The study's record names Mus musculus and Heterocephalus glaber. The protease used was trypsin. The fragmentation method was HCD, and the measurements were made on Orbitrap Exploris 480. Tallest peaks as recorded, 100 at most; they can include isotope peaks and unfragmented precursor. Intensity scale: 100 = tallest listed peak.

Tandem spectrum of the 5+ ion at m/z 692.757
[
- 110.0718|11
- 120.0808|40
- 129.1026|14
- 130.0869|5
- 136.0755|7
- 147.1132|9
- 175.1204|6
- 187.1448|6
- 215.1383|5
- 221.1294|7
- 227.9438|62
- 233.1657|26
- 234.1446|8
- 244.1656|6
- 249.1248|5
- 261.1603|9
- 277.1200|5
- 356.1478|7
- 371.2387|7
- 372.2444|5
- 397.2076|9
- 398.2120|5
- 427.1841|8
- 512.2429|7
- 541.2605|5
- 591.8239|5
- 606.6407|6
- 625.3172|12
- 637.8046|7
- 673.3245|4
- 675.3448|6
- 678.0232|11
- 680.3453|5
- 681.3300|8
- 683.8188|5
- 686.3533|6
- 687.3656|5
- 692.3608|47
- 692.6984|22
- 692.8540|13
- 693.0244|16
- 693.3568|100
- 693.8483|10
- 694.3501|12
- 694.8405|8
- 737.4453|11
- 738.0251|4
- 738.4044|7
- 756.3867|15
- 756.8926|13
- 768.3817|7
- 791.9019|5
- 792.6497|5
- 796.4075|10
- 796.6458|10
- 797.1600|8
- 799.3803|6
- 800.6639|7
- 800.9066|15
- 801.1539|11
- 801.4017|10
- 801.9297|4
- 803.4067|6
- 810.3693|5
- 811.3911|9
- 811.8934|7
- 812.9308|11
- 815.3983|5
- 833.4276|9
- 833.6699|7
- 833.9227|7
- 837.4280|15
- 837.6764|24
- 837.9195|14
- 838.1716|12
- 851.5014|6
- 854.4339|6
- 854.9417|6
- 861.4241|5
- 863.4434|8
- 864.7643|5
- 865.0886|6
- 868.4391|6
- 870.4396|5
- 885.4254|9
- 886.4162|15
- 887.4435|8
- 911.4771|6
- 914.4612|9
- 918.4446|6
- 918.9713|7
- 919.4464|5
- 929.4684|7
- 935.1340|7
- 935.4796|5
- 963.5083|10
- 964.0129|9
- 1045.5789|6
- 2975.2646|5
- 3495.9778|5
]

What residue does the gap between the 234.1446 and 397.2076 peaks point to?
The difference is 163.0630, which corresponds to tyrosine (Y), residue mass 163.0633.

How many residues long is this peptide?
Its length is 29 residues.

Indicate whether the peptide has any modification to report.
None.

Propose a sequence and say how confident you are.
LFEADKERFNHFSLTLNTNHGHILLDYSK (0.99)

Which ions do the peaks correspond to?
{"110.07": "immonium H", "120.08": "immonium F", "129.10": "y1-H2O", "130.09": "y1-NH3", "136.08": "immonium Y", "147.11": "y1", "233.17": "a2", "234.14": "y2", "261.16": "b2", "397.21": "y3", "398.21": "y3 iso1", "512.24": "y4", "541.26": "b13³⁺", "591.82": "y10²⁺", "625.32": "y5", "686.35": "b6-H2O", "738.40": "y6", "756.39": "y13²⁺", "756.89": "y13²⁺ iso1", "811.39": "b13²⁺", "811.89": "b13²⁺ iso1", "812.93": "y14²⁺", "815.40": "b7-H2O", "851.50": "y7", "854.43": "y15-H2O²⁺", "854.94": "y15-H2O²⁺ iso1", "863.44": "y15²⁺", "870.44": "b22³⁺", "911.48": "y16-NH3²⁺", "918.44": "b15²⁺", "963.51": "y17²⁺", "964.01": "y17²⁺ iso1", "1045.58": "y9"}

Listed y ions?
y1, y2, y3, y4, y5, y6, y7, y9, y10, y13, y14, y15 and y17.